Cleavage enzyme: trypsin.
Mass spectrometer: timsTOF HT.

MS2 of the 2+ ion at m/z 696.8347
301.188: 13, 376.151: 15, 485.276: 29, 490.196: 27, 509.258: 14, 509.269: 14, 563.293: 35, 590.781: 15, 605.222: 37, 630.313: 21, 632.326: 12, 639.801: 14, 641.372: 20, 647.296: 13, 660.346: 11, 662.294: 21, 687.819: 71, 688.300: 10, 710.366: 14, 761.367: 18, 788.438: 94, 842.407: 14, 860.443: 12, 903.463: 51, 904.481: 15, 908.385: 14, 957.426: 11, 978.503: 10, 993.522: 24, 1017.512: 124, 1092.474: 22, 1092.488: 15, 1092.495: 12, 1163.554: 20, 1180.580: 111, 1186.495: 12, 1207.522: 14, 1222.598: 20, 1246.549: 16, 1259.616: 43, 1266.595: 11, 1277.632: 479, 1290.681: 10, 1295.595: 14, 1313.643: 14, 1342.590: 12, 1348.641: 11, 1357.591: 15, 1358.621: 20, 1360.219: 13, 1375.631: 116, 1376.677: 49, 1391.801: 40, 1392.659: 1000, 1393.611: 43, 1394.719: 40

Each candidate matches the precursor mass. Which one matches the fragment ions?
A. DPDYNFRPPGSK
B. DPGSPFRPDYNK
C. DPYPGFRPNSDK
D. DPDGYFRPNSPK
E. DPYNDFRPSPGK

DPYNDFRPSPGK, option E.

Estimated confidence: 99%
Identified fragments: 301.19 y3, 376.15 b3, 485.28 y5, 490.20 b4, 509.26 y9++, 590.78 y10++, 605.22 b5, 630.31 y11-H2O++, 641.37 y6, 687.82 p-H2O++, 788.44 y7, 903.46 y8, 908.39 b7, 1017.51 y9, 1092.47 b9, 1163.55 y10-NH3, 1180.58 y10, 1246.55 b11, 1259.62 y11-H2O, 1277.63 y11, 1392.66 p